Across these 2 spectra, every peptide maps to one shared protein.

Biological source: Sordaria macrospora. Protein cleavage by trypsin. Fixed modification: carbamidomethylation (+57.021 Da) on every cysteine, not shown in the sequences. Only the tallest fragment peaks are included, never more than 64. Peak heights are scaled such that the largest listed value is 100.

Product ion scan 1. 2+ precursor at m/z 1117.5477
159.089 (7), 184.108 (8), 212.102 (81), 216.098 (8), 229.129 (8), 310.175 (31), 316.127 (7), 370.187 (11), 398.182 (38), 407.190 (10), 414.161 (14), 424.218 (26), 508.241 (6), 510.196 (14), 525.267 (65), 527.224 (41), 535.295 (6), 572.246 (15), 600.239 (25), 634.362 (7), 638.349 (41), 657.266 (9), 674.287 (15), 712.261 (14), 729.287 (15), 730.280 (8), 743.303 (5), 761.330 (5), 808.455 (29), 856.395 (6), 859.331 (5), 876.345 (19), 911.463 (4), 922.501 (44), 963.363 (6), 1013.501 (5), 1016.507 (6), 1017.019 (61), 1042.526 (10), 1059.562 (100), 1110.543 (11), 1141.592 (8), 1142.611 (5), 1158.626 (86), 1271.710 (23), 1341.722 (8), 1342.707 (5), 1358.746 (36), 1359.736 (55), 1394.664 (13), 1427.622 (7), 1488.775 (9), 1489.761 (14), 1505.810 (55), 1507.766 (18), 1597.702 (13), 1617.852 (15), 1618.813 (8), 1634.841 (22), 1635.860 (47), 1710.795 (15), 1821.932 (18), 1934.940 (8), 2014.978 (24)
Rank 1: SDPNWEFSIVHNGIITNYK, 0.99
Fragment ions: 159.09 = imm(W); 184.11 = int(PN-CO); 212.10 = int(PN); 216.10 = int(TN); 310.18 = y2; 316.13 = int(WE); 398.18 = int(PNW); 407.19 = y3-NH3; 414.16 = b4; 424.22 = y3; 508.24 = y4-NH3; 525.27 = y4; 527.22 = int(PNWE); 572.25 = a5; 600.24 = b5; 638.35 = y5; 712.26 = b6-NH3; 729.29 = b6; 808.46 = y7; 859.33 = b7-NH3; 876.35 = b7; 922.50 = y8; 1016.51 = y17++; 1042.53 = y9-NH3; 1059.56 = y9; 1141.59 = y10-NH3; 1158.63 = y10; 1271.71 = y11; 1341.72 = y12-NH3; 1358.75 = y12; 1488.78 = y13-NH3; 1505.81 = y13; 1634.84 = y14; 2014.98 = y17-NH3

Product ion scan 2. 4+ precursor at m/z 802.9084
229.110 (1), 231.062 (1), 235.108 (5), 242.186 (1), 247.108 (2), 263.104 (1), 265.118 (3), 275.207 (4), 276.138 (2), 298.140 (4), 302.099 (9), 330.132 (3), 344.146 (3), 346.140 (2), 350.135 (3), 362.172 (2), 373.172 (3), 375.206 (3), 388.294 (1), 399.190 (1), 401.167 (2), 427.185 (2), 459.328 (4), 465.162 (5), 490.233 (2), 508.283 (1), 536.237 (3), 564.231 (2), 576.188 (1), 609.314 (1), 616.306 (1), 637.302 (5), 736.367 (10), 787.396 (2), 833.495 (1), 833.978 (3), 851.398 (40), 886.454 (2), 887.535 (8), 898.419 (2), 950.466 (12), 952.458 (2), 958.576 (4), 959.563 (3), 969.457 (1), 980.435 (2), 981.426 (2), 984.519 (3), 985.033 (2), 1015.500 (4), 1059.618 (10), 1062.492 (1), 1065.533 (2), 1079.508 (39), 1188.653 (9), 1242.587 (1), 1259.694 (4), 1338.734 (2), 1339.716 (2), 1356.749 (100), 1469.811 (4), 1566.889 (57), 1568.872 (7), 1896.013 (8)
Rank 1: M[+15.9949]KVDFVDVEYADDVPLPAETASQNVALKK, 0.99
Fragment ions: 231.06 = int(DD); 235.11 = int(YA); 242.19 = int(LK); 263.10 = int(DF); 275.21 = y2; 276.14 = b2; 298.14 = int(PAE); 302.10 = int(ADD); 330.13 = int(DDV); 344.15 = int(DVE); 350.14 = int(YAD); 362.17 = int(VDF); 373.17 = int(AETA); 375.21 = b3; 388.29 = y3; 399.19 = int(PAET); 401.17 = int(ADDV); 427.19 = int(DDVP); 459.33 = y4; 465.16 = int(YADD); 490.23 = b4; 637.30 = b5; 736.37 = b6; 787.40 = b7-CH4SO; 851.40 = b7; 887.54 = y8; 950.47 = b8; 958.58 = y9; 1059.62 = y10; 1062.49 = b9-NH3; 1079.51 = b9; 1188.65 = y11; 1242.59 = b10; 1259.69 = y12; 1338.73 = y13-H2O; 1339.72 = y13-NH3; 1356.75 = y13; 1566.89 = y15; 1896.01 = y18

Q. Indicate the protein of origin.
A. glutamine--fructose-6-phosphate transaminase (isomerizing) (SMACR_00314, A0A8S9A5X9).

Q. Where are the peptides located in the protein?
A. SDPNWEFSIVHNGIITNYK (104-122), MKVDFVDVEYADDVPLPAETASQNVALKK (207-235).

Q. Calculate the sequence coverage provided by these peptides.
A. Coverage 7% (48/700 residues).